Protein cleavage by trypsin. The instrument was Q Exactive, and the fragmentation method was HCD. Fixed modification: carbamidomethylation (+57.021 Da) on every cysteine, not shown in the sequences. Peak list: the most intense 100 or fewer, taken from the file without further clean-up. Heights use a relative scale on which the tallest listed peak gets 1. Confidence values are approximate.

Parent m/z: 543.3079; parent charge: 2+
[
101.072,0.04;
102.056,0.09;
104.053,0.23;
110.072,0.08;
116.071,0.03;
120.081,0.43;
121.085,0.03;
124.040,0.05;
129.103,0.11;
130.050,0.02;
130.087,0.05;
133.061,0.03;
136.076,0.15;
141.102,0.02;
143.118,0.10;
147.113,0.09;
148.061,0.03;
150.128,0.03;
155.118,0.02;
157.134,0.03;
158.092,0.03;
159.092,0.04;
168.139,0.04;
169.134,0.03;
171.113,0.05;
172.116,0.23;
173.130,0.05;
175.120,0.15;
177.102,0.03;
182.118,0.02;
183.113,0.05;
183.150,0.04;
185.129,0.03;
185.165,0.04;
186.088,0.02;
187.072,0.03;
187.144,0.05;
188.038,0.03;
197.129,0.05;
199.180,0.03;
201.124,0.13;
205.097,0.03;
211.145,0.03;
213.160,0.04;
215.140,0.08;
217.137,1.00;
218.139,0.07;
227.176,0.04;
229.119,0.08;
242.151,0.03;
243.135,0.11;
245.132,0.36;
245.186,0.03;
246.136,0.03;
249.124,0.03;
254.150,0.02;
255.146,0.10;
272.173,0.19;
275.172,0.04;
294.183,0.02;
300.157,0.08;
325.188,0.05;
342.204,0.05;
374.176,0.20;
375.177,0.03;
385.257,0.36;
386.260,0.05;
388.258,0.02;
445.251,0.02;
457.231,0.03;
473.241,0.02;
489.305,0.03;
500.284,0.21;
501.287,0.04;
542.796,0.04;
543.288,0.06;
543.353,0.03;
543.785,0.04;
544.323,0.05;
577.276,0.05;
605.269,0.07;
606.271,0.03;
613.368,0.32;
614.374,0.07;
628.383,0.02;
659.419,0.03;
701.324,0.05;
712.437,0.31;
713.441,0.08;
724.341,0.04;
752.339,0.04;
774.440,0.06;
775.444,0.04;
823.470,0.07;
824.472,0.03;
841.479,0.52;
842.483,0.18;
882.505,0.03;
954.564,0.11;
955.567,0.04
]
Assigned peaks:
175.120  y1
272.173  y2
712.437  y6
841.479  y7
954.564  y8
245.132  b2
374.176  b3
158.092  y1-NH3
255.146  y2-NH3
823.470  y7-H2O
217.137  a2
342.204  internal-ILD
102.056  E immonium
104.053  M immonium
218.139  a2 isotope
246.136  b2 isotope
375.177  b3 isotope
713.441  y6 isotope
824.472  y7-H2O isotope
842.483  y7 isotope
955.567  y8 isotope
Sequences that fit:
  MLEILDVPR [98%]
PTMs: none; Molecular formula: C48H84N12O14S; Precursor error: +5.7 ppm; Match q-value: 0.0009; Neutral mass: 1084.601 Da